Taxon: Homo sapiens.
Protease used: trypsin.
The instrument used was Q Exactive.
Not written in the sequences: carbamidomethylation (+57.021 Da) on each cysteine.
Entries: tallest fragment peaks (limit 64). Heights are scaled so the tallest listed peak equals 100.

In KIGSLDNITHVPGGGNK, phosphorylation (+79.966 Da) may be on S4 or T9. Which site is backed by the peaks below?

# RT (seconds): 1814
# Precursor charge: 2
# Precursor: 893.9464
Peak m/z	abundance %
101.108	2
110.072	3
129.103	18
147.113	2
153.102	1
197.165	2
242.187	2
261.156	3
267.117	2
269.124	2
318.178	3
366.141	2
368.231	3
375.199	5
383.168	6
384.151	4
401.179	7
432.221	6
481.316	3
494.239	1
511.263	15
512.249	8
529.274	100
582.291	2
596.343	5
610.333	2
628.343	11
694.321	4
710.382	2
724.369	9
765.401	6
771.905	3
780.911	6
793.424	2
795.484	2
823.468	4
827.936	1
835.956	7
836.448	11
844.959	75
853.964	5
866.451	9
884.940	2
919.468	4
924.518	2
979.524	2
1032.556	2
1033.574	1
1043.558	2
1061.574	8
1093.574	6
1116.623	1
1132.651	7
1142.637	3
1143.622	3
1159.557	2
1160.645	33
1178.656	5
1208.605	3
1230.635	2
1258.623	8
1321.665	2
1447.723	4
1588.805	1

S4 carries the modification: KIGS[Phospho]LDNITHVPGGGNK. For b6+ at 694.321, y9+ at 866.451 and y11+ at 1093.574, S4 gives a match and placement on T9 gives none.

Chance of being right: 0.99
Peak labels:
a1+ 101.108
imm H 110.072
y1-H2O+ 129.103
y1+ 147.113
b2+ 242.187
y2+ 261.156
internal PGGG 269.124
y3+ 318.178
b4-H3PO4+ 368.231
y4+ 375.199
internal PGGGN 383.168
y5+ 432.221
b5-H3PO4+ 481.316
y6-NH3+ 512.249
y6+ 529.274
b6-H3PO4+ 596.343
y7+ 628.343
b6+ 694.321
b7-H3PO4+ 710.382
y15-H3PO4++ 724.369
y8+ 765.401
b16-H3PO4++ 771.905
y16-H3PO4++ 780.911
b8-H3PO4+ 823.468
parent-H3PO4++ 844.959
y9+ 866.451
parent-H2O++ 884.940
b9-H3PO4+ 924.518
b10-H3PO4+ 1061.574
y11+ 1093.574
b10+ 1159.557
b11-H3PO4+ 1160.645
y12+ 1208.605
a11+ 1230.635
b11+ 1258.623
y15-H3PO4+ 1447.723